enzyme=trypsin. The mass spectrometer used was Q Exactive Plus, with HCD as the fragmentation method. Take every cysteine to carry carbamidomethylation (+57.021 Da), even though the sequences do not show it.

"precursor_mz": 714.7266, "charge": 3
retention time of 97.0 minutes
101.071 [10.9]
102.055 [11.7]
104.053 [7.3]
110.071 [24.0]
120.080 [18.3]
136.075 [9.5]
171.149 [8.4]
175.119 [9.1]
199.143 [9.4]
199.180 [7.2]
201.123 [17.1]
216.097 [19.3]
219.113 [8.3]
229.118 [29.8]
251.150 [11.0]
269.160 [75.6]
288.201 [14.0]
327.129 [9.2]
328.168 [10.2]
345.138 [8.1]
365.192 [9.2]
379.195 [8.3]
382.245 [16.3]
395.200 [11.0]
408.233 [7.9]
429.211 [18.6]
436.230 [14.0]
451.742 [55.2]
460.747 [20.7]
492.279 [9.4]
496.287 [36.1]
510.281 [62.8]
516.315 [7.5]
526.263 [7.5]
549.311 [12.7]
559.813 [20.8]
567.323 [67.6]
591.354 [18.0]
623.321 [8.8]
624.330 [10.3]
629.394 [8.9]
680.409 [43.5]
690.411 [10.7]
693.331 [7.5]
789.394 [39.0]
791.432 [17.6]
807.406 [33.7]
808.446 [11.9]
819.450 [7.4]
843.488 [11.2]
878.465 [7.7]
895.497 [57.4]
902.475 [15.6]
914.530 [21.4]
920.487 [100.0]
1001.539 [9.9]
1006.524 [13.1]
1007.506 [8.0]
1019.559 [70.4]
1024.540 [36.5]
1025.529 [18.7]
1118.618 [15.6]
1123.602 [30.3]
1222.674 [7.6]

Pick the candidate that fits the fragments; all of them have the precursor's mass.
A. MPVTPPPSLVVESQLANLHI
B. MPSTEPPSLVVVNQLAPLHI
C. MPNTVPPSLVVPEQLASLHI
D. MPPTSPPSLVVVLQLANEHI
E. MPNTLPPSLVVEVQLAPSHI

Final answer: A, MPVTPPPSLVVESQLANLHI. Matched b and y ion counts: 17 for A, 2 for B, 2 for C, 2 for D and 1 for E.

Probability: 98%
Marked peaks:
imm Q 101.07
imm E 102.06
imm M 104.05
imm H 110.07
int(VV-CO) 171.15
int(VV) 199.14
int(VT) 201.12
int(SQ) 216.10
int(VE) 229.12
y2-H2O 251.15
y2 269.16
int(ESQ-H2O) 327.13
b3 328.17
int(ESQ) 345.14
int(NLH) 365.19
int(PPPS) 379.20
y3 382.25
b4 429.21
int(ANLH) 436.23
int(PVTPP) 492.28
y4 496.29
b5 526.26
y5 567.32
b6 623.32
y6 680.41
b8-H2O 789.39
y7-NH3 791.43
b8 807.41
y8-NH3 878.47
y8 895.50
b9-H2O 902.48
b9 920.49
b10-H2O 1001.54
y9-H2O 1006.52
y9-NH3 1007.51
b10 1019.56
y9 1024.54
b11 1118.62
y10 1123.60
y11 1222.67